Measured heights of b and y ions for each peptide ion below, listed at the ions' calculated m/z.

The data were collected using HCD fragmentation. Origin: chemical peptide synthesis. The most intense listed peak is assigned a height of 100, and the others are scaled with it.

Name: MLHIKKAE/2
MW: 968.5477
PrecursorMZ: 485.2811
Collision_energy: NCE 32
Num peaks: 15
148.060 14 y1
219.098 9 y2
245.132 5 b2
347.193 16 y3
363.219 100 y6²⁺
376.236 4 b6²⁺
382.191 34 b3
411.755 10 b7²⁺
419.761 23 y7²⁺
475.287 29 y4
495.275 5 b4
588.372 27 y5
725.430 28 y6
751.465 3 b6
838.515 5 y7

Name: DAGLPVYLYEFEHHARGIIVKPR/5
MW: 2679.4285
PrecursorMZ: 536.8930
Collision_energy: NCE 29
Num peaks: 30
175.119 6 y1
187.071 26 b2
244.093 44 b3
272.172 2 y2
357.177 16 b4
428.598 8 y11³⁺
454.230 10 b5
469.817 5 y8²⁺
499.335 3 y4
505.335 9 y9²⁺
520.635 20 y13³⁺
553.298 9 b6
563.650 22 y14³⁺
573.865 19 y10²⁺
612.419 3 y5
618.004 90 y15³⁺
642.394 17 y11²⁺
655.699 45 y16³⁺
706.915 16 y12²⁺
710.053 100 y17³⁺
716.361 10 b7
728.041 3 b19³⁺
743.076 26 y18³⁺
775.427 20 y19³⁺
780.450 23 y13²⁺
829.445 2 b8
844.971 23 y14²⁺
926.502 33 y15²⁺
983.044 8 y16²⁺
1064.576 6 y17²⁺

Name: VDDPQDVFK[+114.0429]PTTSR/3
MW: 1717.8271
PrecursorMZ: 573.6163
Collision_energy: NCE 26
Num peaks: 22
215.103 19 b2
281.153 12 y5²⁺
330.130 14 b3
363.199 2 y3
402.222 16 y6²⁺
464.246 8 y4
475.756 8 y7²⁺
525.291 3 y8²⁺
555.241 7 b5
561.299 100 y5
579.775 4 b9²⁺
670.268 13 b6
695.360 56 y11²⁺
752.873 33 y12²⁺
769.336 12 b7
803.437 13 y6
810.387 32 y13²⁺
916.405 8 b8
950.505 16 y7
1049.574 3 y8
1158.543 5 b9
1164.601 7 y9

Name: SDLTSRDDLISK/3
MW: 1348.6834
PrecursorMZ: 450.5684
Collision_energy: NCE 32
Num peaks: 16
147.113 39 y1
203.066 44 b2
234.145 100 y2
316.150 2 b3
330.669 2 b6²⁺
347.229 10 y3
460.313 11 y4
467.254 30 y8²⁺
517.777 72 y9²⁺
574.320 81 y10²⁺
575.340 8 y5
631.833 29 y11²⁺
890.385 2 b8
933.500 2 y8
1003.469 3 b9
1034.548 3 y9

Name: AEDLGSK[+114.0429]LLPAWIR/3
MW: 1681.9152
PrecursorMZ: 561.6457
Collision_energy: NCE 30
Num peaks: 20
175.119 3 y1
201.087 10 b2
288.203 2 y2
316.114 13 b3
321.690 29 y5²⁺
378.232 2 y6²⁺
429.198 2 b4
474.282 8 y3
486.219 2 b5
545.319 10 y4
555.843 1 y8²⁺
573.251 2 b6
627.870 1 y10²⁺
642.372 100 y5
741.925 1 y12²⁺
755.456 8 y6
815.389 4 b7
868.540 4 y7
928.473 13 b8
1041.557 3 b9

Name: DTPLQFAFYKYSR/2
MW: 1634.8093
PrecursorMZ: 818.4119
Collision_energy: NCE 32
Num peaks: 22
175.119 10 y1
217.082 4 b2
262.151 8 y2
314.135 10 b3
425.214 14 y3
427.219 7 b4
541.277 5 y8²⁺
553.309 14 y4
555.277 6 b5
605.306 14 y9²⁺
661.848 15 y10²⁺
702.346 10 b6
710.375 91 y11²⁺
716.373 27 y5
760.898 7 y12²⁺
863.441 39 y6
934.478 69 y7
1081.547 100 y8
1209.605 69 y9
1322.689 21 y10
1374.673 7 b11
1419.742 18 y11

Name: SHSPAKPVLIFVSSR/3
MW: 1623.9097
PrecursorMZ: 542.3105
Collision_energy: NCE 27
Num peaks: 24
175.119 4 y1
225.098 84 b2
262.151 2 y2
312.130 35 b3
349.183 20 y3
353.188 7 b7²⁺
354.706 2 y6²⁺
402.722 18 b8²⁺
448.251 41 y4
459.264 31 b9²⁺
480.220 7 b5
509.308 14 y9²⁺
515.806 23 b10²⁺
573.356 8 y10²⁺
595.320 100 y5
608.315 10 b6
657.401 40 y12²⁺
700.917 86 y13²⁺
708.404 58 y6
804.436 7 b8
821.488 37 y7
917.520 14 b9
920.556 3 y8
1017.609 46 y9